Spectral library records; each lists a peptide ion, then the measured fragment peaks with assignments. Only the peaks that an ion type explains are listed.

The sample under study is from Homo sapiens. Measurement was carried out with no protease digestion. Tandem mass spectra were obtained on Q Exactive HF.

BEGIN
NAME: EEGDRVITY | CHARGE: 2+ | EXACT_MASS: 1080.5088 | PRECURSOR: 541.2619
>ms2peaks
84.045 9 imm. E-H2O
86.097 62 imm. L/I
102.055 6 a1
136.076 100 imm. Y
182.081 65 y1
215.139 6 int(IT)
231.098 15 a2
241.082 8 b2-H2O
265.118 8 y2-H2O
283.129 48 y2
441.719 19 b8-H2O++
569.231 26 b5-H2O
587.242 4 b5
668.298 41 b6-H2O
686.305 16 b6
771.399 16 a7
781.382 53 b7-H2O
799.392 19 b7
823.428 43 y7
872.444 3 a8
882.430 26 b8-H2O
900.442 4 b8
END
Probability: 99%

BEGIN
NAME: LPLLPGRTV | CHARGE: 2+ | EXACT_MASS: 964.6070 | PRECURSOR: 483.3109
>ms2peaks
70.066 16 imm. P
72.081 7 imm. V
86.097 20 imm. L/I
118.087 2 y1
183.149 20 a2
199.180 3 int(LL-CO)
211.144 42 b2
219.134 1 y2
227.175 2 int(LL)
321.700 2 y6++
324.228 29 b3
409.317 5 a4
432.257 2 y4
437.312 6 b4
512.282 1 y5-NH3
529.309 100 y5
642.393 26 y6
755.477 23 y7
852.530 34 y8
END
Probability: 95%